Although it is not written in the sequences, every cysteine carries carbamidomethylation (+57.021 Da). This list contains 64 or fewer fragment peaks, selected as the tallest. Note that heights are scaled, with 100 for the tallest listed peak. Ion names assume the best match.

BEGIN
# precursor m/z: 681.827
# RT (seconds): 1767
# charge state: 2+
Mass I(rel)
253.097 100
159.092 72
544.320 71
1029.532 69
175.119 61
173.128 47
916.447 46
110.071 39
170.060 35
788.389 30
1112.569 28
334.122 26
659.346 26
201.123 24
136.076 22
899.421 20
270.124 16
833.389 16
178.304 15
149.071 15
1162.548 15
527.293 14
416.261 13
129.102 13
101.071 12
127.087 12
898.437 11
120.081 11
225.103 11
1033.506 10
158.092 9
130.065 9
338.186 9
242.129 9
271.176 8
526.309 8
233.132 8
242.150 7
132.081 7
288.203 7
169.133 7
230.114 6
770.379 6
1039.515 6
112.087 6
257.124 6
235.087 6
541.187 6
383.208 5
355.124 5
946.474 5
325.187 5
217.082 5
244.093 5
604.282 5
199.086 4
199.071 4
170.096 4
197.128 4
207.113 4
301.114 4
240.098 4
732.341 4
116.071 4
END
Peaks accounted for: 101.071 imm. Q, 112.087 imm. R-NH3, 158.092 y1-NH3, 159.092 imm. W, 175.119 y1, 242.150 internal IQ, 244.093 internal DQ, 257.124 internal QGA, 270.124 b2-CH4SO, 271.176 y2-NH3, 288.203 y2, 301.114 internal DQG, 334.122 b2, 383.208 b3-CH4SO, 416.261 y4, 527.293 y5-NH3, 544.320 y5, 659.346 y6, 770.379 y7-H2O, 788.389 y7, 898.437 y8-H2O, 899.421 y8-NH3, 916.447 y8, 1029.532 y9, 1112.569 y10-CH4SO
Best hit: WM[Oxidation]IQEDQGALR (99%)
Mods: oxidation on M2; Molecular formula: C58H91N17O19S; Theoretical neutral mass: 1361.6398 Da; Explained intensity: 53%; Protein match: Neuroglian (O3P69_003698, A0AAW0UF96); Location: 189-199; Protein's organism: Scylla paramamosain; Cleavage: one end was not made by the enzyme; Residues whose order the peaks leave open: W1-M2, G8-A9

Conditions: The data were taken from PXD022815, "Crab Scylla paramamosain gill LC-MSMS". The sample under study is from Scylla paramamosain. Proteolysis: trypsin. Mass spectrometer: Orbitrap Fusion Lumos. Fragmentation method: HCD.